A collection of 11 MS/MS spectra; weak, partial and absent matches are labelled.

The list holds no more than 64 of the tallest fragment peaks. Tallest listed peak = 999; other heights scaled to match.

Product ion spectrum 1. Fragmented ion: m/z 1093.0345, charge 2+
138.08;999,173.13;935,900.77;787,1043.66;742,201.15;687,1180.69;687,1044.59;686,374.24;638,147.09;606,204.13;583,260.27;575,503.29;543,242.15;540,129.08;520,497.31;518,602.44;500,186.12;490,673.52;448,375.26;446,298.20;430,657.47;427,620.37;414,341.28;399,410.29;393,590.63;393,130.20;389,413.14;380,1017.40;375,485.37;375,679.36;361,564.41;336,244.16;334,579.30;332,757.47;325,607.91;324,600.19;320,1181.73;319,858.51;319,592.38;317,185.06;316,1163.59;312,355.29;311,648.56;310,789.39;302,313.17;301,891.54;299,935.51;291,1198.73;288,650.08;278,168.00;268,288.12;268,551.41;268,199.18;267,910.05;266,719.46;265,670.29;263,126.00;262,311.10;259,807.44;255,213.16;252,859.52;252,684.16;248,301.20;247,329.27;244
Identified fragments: 147.09 is y1+ +K; 374.24 is y3+ +NL; 503.29 is y4+ +E; 602.44 is y5+ +V; 673.52 is y6+ +A; 858.51 is y8+ +GQ; 1043.66 is y10+ +GQ; 1180.69 is y11+ +H; 201.15 is b2+ +TV; 288.12 is b3+ +S; 551.41 is b12-H3PO4++; 173.13 is a2+; 260.27 is y2+ or a3+; 1181.73 is y11+ isotope
Assignment: TVSPGSVS(ph)PIHGQGQAVENLK
Certainty: 0.55
Other possibilities: TVSPGS(ph)VSPIHGQGQAVENLK (0.25); TVS(ph)PGSVSPIHGQGQAVENLK (0.15)
Positional isomers that this scan does not fully resolve.
Species: Mus musculus

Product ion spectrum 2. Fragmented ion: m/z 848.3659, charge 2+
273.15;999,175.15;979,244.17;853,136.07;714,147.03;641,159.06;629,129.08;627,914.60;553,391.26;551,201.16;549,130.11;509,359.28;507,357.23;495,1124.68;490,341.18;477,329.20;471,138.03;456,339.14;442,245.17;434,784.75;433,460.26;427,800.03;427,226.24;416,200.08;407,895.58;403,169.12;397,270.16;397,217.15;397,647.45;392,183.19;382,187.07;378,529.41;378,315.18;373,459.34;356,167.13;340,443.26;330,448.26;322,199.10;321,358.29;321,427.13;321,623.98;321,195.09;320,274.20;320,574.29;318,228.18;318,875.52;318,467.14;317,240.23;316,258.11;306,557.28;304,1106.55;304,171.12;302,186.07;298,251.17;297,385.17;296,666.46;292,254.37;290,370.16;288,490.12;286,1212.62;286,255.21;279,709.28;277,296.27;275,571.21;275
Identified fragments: 147.03 is y1+ +K; 391.26 is y3+ +PF; 159.06 is b2+ +TG; 273.15 is b3+ +N; 574.29 is b6+ +ITS; 129.08 is y1-H2O+; 460.26 is y4-H3PO4+; 895.58 is y8-H3PO4+; 1212.62 is y11-H3PO4+; 557.28 is b6-NH3+; 136.07 is immonium Y
Assignment: TGNITSEGTYNS(ph)PFK
Certainty: 0.95
Modifications: phosphorylation on S12
Species: Mus musculus
Residues the ladder does not order: T1-G2, I4-S6, E7-S12, P13-F14

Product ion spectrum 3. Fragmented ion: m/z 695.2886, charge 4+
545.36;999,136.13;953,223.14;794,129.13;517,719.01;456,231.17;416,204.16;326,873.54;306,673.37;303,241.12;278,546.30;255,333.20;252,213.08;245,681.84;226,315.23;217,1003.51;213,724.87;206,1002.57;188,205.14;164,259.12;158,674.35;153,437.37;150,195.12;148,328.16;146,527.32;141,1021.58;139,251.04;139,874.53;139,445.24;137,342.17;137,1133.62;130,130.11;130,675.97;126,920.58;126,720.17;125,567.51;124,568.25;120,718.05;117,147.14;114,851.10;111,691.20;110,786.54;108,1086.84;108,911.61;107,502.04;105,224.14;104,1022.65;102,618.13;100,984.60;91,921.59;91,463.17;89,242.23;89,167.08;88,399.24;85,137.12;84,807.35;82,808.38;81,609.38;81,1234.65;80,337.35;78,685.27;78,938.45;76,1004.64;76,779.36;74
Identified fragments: 147.14 is y1+ +K; 204.16 is y2+ +G; 333.20 is y3+ +E; 167.08 is y3++; 545.36 is y5+ +PD; 673.37 is y6+ +K; 337.35 is y6++; 786.54 is y7+ +L; 873.54 is y8+ +S; 437.37 is y8++; 1002.57 is y9+ +E; 1133.62 is y10+ +M; 567.51 is y10++; 1234.65 is y11+ +T; 718.05 is y13++ +SL; 851.10 is y15++ +HE; 259.12 is b2+ +EE; 129.13 is y1-H2O+; 315.23 is y3-H2O+; 527.32 is y5-H2O+; 779.36 is y21-H3PO4+++; 241.12 is b2-H2O+; 328.16 is b3-H2O+; 231.17 is a2+; 136.13 is immonium Y; 546.30 is y5+ isotope; 874.53 is y8+ isotope
Assignment: EESYES(ph)SGEHESLTMESLKPDEGK
Certainty: 0.45
Other possibilities: EESYESS(ph)GEHESLTMESLKPDEGK (0.35); EES(ph)YESSGEHESLTMESLKPDEGK (0.10); EESYESSGEHES(ph)LTMESLKPDEGK (0.05)
Positional isomers that this scan does not fully resolve.
Species: Mus musculus

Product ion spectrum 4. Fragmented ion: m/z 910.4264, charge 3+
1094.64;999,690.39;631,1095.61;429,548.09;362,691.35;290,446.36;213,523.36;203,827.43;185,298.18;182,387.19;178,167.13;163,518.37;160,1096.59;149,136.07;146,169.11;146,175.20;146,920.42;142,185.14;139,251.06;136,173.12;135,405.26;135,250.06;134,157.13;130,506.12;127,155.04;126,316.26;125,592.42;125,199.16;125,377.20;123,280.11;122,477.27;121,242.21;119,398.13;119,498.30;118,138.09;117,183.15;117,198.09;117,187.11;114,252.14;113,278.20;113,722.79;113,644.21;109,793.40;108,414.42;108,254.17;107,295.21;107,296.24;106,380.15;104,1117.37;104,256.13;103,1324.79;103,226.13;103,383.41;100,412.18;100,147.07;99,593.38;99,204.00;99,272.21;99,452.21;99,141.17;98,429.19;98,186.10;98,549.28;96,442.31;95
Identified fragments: no ion series assigned
Assignment: not identified

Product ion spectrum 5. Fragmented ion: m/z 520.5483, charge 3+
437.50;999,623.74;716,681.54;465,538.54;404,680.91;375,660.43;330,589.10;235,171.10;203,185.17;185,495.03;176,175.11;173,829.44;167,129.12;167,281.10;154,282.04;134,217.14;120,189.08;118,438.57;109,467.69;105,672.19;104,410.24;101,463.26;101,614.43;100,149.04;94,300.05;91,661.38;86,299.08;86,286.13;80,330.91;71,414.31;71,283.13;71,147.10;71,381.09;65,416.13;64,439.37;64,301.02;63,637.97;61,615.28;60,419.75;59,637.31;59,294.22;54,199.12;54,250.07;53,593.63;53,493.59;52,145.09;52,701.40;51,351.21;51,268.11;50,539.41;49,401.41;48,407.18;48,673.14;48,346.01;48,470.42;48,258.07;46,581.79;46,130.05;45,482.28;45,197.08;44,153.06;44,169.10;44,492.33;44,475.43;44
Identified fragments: 175.11 is y1+ +R; 492.33 is y3+ +WM; 660.43 is y5+ +PA; 437.50 is y7++ +GR; 495.03 is y8++ +D; 538.54 is y9++ +S; 589.10 is y10++ +T; 672.19 is y11++ +S(ph); 217.14 is b2+ +TD; 623.74 is y11-H3PO4++; 680.91 is y12-H3PO4++; 199.12 is b2-H2O+; 286.13 is b3-H3PO4+; 189.08 is a2+; 661.38 is y5+ isotope
Assignment: TDS(ph)TSDGRPAWMR
Certainty: 0.70
Other possibilities: TDST(ph)SDGRPAWMR (0.20); TDSTS(ph)DGRPAWMR (0.05)
Positional isomers that this scan does not fully resolve.
Species: Mus musculus

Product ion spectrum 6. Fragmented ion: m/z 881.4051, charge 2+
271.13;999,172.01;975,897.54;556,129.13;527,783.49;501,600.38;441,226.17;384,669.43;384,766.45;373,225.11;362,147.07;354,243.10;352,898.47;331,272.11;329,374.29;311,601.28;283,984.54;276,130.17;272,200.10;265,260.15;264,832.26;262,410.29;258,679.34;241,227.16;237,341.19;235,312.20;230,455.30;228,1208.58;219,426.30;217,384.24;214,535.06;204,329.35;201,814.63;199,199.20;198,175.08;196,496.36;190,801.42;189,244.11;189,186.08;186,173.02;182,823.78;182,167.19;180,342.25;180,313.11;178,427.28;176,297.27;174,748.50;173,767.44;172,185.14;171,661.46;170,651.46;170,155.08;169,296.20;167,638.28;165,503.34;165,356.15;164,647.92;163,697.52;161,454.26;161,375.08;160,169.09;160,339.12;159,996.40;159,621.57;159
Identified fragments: 147.07 is y1+ +K; 260.15 is y2+ +I; 374.29 is y3+ +N; 503.34 is y4+ +E; 600.38 is y5+ +P; 172.01 is b2+ +GN; 271.13 is b3+ +V; 384.24 is b4+ +L; 455.30 is b5+ +A; 679.34 is b7+ +SH; 766.45 is b8+ +S; 129.13 is y1-H2O+; 669.43 is y6-H3PO4+; 897.54 is y8-H3PO4+; 984.54 is y9-H3PO4+; 1208.58 is y11-H3PO4+; 155.08 is b2-NH3+; 661.46 is b7-H2O+; 748.50 is b8-H2O+; 243.10 is a3+; 651.46 is a7+; 356.15 is a4+ or y3-H2O+
Assignment: GNVLASHSPMS(ph)PENIK with an M+1 precursor
Certainty: 0.98
Modifications: phosphorylation on S11
Species: Mus musculus
Residues the ladder does not order: G1-N2, S6-H7, P9-S11

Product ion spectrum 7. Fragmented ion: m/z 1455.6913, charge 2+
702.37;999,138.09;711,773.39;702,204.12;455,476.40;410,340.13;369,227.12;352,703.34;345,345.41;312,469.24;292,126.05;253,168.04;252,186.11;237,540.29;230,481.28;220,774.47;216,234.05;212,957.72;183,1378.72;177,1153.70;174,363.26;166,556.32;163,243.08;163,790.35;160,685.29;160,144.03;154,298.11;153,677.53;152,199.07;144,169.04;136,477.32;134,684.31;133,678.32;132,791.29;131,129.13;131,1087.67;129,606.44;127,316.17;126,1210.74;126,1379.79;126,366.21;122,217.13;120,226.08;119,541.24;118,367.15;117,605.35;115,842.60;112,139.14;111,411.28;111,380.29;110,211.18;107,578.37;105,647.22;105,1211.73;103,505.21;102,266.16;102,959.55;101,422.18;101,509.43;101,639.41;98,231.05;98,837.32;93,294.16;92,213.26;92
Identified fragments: no ion series assigned
Assignment: no confident match

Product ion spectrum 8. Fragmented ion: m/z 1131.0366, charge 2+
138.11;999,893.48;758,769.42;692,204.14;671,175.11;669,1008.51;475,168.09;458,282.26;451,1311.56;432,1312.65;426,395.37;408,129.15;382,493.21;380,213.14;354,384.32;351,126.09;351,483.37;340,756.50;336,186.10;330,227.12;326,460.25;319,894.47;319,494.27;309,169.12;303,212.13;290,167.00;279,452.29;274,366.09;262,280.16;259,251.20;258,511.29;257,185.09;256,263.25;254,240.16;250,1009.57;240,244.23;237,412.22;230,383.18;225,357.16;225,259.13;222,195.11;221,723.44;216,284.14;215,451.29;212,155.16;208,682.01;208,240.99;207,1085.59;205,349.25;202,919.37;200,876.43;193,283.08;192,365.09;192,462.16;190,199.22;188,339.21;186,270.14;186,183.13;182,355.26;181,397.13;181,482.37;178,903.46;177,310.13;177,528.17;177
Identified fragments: 175.11 is y1+ +R; 451.29 is y3+ +FE; 893.48 is y7+; 1008.51 is y8+ +D; 1311.56 is y11+ +STD; 397.13 is b3+ +KTS(ph); 212.13 is b2-H2O+; 213.14 is b2-NH3+; 412.22 is b4-H3PO4+; 493.21 is b4-NH3+; 511.29 is b5-H3PO4+; 723.44 is b7-H3PO4+; 482.37 is a4+; 876.43 is y7-NH3+ or y15++; 894.47 is y7+ isotope; 1009.57 is y8+ isotope; 1312.65 is y11+ isotope
Assignment: KTS(ph)LVIVESTDDQSQVFER
Certainty: 0.70
Other possibilities: KT(ph)SLVIVESTDDQSQVFER (0.25)
Positional isomers that this scan does not fully resolve.
Species: Mus musculus

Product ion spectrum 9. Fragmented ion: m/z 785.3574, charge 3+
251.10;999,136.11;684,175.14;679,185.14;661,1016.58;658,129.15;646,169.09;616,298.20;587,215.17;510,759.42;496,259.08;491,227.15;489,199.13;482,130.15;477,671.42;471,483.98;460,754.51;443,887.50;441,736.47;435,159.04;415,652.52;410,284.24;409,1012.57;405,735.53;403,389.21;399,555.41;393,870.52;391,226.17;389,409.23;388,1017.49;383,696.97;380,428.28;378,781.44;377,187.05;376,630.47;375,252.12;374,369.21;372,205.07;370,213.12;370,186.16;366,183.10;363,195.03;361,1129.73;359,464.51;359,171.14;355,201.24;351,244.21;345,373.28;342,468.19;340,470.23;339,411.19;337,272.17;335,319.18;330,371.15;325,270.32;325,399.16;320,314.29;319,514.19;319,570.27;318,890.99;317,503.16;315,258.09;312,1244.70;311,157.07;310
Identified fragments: 175.14 is y1+ +R; 630.47 is y5+; 759.42 is y6+ +E; 887.50 is y7+ +Q; 1016.58 is y8+ +E; 1129.73 is y9+ +L; 1244.70 is y10+ +D; 671.42 is y11++ +P; 157.07 is y1-H2O+; 213.12 is b2-H2O+; 389.21 is b4+ or y3+; 1017.49 is y8+ isotope
Assignment: ETTGGAPTMS(ph)PDLEQEQLTIR
Certainty: 0.35
Other possibilities: ET(ph)TGGAPTMSPDLEQEQLTIR (0.30); ETT(ph)GGAPTMSPDLEQEQLTIR (0.20); ETTGGAPT(ph)MSPDLEQEQLTIR (0.10)
Positional isomers that this scan does not fully resolve.
Species: Mus musculus

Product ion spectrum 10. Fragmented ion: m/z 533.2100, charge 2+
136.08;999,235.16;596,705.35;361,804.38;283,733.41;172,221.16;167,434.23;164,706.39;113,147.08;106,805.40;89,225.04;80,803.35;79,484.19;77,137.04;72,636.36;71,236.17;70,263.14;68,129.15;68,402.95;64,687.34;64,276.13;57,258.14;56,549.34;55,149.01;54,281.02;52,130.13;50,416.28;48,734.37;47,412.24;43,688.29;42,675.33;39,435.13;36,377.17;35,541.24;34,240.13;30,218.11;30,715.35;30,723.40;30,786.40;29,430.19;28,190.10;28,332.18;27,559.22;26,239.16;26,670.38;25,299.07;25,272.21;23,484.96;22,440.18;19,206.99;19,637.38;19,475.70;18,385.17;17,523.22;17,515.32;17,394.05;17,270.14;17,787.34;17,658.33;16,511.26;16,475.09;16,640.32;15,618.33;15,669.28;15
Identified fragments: 147.08 is y1+ +K; 276.13 is y2+ +E; 377.17 is y3+ +T; 434.23 is y4+ +G; 549.34 is y5+ +D; 636.36 is y6+ +S; 803.35 is y7+ +S(ph); 263.14 is b2+ +YV; 430.19 is b3+ +S(ph); 129.15 is y1-H2O+; 258.14 is y2-H2O+; 416.28 is y4-H2O+; 705.35 is y7-H3PO4+; 804.38 is y8-H3PO4+; 332.18 is b3-H3PO4+; 412.24 is b3-H2O+; 235.16 is a2+; 435.13 is y4+ isotope; 637.38 is y6+ isotope; 706.39 is y7-H3PO4+ isotope; 805.40 is y8-H3PO4+ isotope
Assignment: YVS(ph)SDGTEK
Certainty: 0.98
Modifications: phosphorylation on S3
Species: Mus musculus
Residues the ladder does not order: Y1-V2

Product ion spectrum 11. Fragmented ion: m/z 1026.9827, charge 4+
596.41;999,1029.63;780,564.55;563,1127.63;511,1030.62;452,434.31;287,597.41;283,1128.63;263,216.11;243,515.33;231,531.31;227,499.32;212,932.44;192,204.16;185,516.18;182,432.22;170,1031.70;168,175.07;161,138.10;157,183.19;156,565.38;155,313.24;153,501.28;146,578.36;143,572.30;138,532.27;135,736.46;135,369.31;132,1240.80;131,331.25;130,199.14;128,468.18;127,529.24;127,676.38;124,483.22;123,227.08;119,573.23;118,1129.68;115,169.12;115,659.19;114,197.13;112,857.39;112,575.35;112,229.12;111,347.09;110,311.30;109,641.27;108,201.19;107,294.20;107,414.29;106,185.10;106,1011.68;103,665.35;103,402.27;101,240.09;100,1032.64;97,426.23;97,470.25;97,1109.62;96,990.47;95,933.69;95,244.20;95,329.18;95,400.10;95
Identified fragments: no ion series assigned
Assignment: not identified

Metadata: The sample was obtained from Mus musculus. Mass spectrometer: Orbitrap Fusion Lumos. Expect fragment mass errors of up to 0.5 m/z.